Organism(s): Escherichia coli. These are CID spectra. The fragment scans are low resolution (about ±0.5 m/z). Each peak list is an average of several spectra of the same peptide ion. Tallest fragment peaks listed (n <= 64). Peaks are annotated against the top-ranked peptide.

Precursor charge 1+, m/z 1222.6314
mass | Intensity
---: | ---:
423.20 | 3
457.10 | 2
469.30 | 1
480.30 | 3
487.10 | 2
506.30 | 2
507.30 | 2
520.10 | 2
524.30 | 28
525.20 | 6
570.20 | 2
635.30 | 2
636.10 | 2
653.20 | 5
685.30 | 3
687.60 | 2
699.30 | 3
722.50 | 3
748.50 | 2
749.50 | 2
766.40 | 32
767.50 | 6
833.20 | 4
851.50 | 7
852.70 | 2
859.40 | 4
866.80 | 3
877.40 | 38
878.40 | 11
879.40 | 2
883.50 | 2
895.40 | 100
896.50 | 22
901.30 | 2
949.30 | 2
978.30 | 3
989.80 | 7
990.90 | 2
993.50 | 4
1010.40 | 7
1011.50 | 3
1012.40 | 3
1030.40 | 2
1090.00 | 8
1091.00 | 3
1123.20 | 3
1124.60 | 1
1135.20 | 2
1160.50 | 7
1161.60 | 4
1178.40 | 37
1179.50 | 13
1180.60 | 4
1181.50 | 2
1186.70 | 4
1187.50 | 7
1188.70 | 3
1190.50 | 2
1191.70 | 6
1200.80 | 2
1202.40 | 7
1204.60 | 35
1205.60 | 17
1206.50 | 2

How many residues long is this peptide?
10 amino acid residues.

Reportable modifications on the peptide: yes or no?
Nope.

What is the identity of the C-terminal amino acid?
Arginine, written R.

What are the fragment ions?
524.30 [y4] | 525.20 [y4 isotope] | 766.40 [y6] | 767.50 [y6 isotope] | 877.40 [y7-H2O] | 878.40 [y7-H2O isotope] | 895.40 [y7] | 896.50 [y7 isotope] | 1204.60 [parent-H2O]

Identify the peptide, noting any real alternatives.
VIDELETTFR 99%